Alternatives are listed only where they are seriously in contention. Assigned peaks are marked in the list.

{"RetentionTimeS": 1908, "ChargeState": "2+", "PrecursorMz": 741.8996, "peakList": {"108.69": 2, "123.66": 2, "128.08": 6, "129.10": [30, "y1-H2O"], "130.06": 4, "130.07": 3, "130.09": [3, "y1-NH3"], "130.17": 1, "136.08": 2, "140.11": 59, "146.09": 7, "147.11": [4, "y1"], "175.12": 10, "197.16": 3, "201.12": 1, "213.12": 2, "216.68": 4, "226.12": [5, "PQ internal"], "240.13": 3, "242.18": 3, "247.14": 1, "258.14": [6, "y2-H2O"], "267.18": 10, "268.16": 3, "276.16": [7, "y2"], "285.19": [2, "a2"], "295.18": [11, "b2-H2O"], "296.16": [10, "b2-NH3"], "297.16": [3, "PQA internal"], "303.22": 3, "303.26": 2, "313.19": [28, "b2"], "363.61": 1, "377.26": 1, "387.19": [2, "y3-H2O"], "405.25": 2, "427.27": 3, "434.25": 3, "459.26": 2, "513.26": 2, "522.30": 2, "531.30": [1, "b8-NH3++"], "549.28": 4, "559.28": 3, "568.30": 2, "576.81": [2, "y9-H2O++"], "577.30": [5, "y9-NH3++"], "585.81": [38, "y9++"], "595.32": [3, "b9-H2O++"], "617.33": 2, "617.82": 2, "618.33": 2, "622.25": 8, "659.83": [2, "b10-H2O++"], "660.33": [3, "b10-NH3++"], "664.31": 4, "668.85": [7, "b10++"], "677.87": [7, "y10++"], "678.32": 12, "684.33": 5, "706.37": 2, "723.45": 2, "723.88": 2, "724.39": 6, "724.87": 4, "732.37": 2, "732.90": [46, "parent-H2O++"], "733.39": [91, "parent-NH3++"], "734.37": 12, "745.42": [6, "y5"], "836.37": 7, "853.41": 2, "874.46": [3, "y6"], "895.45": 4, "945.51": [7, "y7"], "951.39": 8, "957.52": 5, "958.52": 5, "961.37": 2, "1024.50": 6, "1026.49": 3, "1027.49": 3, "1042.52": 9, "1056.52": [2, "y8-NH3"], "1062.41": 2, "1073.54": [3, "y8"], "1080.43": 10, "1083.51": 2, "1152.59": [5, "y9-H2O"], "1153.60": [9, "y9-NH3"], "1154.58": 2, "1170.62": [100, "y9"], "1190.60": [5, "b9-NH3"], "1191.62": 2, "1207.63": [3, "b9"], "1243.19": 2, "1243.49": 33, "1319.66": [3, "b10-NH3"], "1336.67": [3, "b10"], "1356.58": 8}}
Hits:
#1 QK(+56.03)PQAERK(+56.03)EEK [90%]
Modifications: propionylation on K2 and propionylation on K8 | Chemical formula: C63H107N19O22 | Theoretical neutral mass: 1481.7838 Da | Precursor mass error: +0.6 ppm | Bonds covered: 8 of 10 | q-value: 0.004 | Protein match: Elongation factor 1-gamma (EEF1G, P26641) | Residues: 242-252 | Precursor neutral mass: 1481.785 Da

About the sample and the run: The sample was obtained from Homo sapiens. Sample details: strain: U2OS; material: cells (histone gel bands from total extract). The digestion used trypsin. Acquisition details: instrument Q Exactive HF, fragmentation HCD.